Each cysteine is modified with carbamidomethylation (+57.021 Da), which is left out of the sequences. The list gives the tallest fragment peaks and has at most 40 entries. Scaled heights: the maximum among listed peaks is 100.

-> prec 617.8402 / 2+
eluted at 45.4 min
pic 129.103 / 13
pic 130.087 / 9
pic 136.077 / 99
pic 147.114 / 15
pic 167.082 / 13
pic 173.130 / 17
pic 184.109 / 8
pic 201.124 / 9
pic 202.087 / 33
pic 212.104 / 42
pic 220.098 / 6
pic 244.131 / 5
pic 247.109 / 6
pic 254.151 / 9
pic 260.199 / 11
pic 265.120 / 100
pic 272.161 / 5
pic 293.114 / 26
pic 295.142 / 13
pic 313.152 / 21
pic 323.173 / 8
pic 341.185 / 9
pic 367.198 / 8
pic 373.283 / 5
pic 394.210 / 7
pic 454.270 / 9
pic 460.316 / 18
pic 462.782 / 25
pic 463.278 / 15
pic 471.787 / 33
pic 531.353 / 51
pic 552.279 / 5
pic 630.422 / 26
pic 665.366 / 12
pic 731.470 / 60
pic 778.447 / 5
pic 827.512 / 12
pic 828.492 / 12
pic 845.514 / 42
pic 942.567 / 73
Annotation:
* 147.114 = y1+
* 260.199 = y2+
* 373.283 = y3+
* 460.316 = y4+
* 531.353 = y5+
* 630.422 = y6+
* 731.470 = y7+
* 845.514 = y8+
* 942.567 = y9+
* 471.787 = y9++
* 293.114 = b2+
* 129.103 = y1-H2O+
* 130.087 = y1-NH3+
* 828.492 = y8-NH3+
* 462.782 = y9-H2O++
* 463.278 = y9-NH3++
* 265.120 = a2+
* 173.130 = TV-CO internal
* 184.109 = PN-CO internal
* 201.124 = TV internal
* 212.104 = PN internal
* 254.151 = TVA-H2O internal
* 272.161 = TVA internal
* 295.142 = PNT-H2O internal
* 313.152 = PNT internal
* 136.077 = Imm-Y
Peptide: YEPNTVASLLK
Assignment confidence: secure
Modifications: none
Backbone bonds with an ion: 9 of 10
Source protein: RalA-binding protein 1 (RALBP1, Q15311)
Position in protein: 258-268
Protein's organism: Homo sapiens
Observed mass: 1233.666 Da
Stretches of unproven order: Y1-E2

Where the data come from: Material from Homo sapiens was analysed. Ions fragmented via HCD.